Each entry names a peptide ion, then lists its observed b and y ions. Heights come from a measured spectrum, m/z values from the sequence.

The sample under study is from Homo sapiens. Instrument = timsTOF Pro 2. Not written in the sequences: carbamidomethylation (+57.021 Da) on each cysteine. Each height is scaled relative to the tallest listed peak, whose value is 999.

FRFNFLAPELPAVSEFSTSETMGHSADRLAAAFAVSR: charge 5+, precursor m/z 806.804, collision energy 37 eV
432.257|672 y4
561.790|672 b9²⁺
667.862|737 y13²⁺
712.357|442 b5
736.392|180 y14²⁺
792.436|377 y8
825.441|934 b6
896.478|491 b7
905.520|786 y9
1083.024|540 y21²⁺
1122.573|180 b9
1156.558|999 y22²⁺
1221.079|197 y23²⁺
1235.657|753 b10
1264.595|590 y24²⁺
1314.130|393 y25²⁺
1398.174|180 y27²⁺

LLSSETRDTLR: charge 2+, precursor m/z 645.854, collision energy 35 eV
389.251|759 y3
504.278|870 y4
761.426|703 y6
902.458|999 b8
977.501|814 y8
1003.505|703 b9
1116.589|888 b10

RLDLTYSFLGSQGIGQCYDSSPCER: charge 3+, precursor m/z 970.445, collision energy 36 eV
385.219|184 b3
498.303|579 b4
555.303|780 b9²⁺
561.245|719 y4
583.814|596 b10²⁺
587.219|535 y9²⁺
599.351|798 b5
627.330|114 b11²⁺
648.277|88 y5
651.248|324 y10²⁺
679.759|333 y11²⁺
719.870|999 b13²⁺
735.309|552 y6
736.301|359 y12²⁺
762.414|526 b6
764.811|456 y13²⁺
776.412|403 b14²⁺
804.923|359 b15²⁺
849.446|184 b7
850.336|500 y7
868.952|324 b16²⁺
900.867|350 y16²⁺
948.967|350 b17²⁺
957.409|210 y17²⁺
996.515|315 b8
1013.399|368 y8
1030.499|561 b18²⁺
1030.944|473 y18²⁺
1088.012|105 b19²⁺
1109.599|430 b9
1166.620|517 b10
1173.430|175 y9
1175.044|307 b21²⁺
1206.515|193 y21²⁺
1253.652|342 b11
1301.489|210 y10
1303.586|228 b23²⁺
1358.510|491 y11
1438.733|219 b13
1471.594|114 y12
1551.817|377 b14
1656.674|202 y14

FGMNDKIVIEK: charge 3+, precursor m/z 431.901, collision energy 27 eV
276.155|567 y2
389.239|661 y3
422.761|823 y7²⁺
479.782|648 y8²⁺
488.308|999 y4
545.302|688 y9²⁺
565.208|162 b5
601.392|742 y5
729.487|135 y6
806.387|162 b7
905.455|797 b8

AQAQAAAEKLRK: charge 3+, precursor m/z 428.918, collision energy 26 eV
271.140|123 b3
303.214|517 y2
372.740|999 y6²⁺
408.259|326 y7²⁺
416.298|786 y3
443.777|550 y8²⁺
543.325|786 y10²⁺
544.393|528 y4
673.436|247 y5
744.473|281 y6
815.510|247 y7
886.547|662 y8
1014.605|494 y9

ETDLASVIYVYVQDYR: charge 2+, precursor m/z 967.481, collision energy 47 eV
338.182|999 y2
346.124|655 b3
453.209|422 y3
459.209|353 b4
530.246|646 b5
581.268|508 y4
617.278|103 b6
680.336|491 y5
716.346|190 b7
829.430|327 b8
843.400|448 y6
942.468|500 y7
1105.531|560 y8
1218.615|560 y9
1317.684|86 y10
1404.716|344 y11
1475.753|319 y12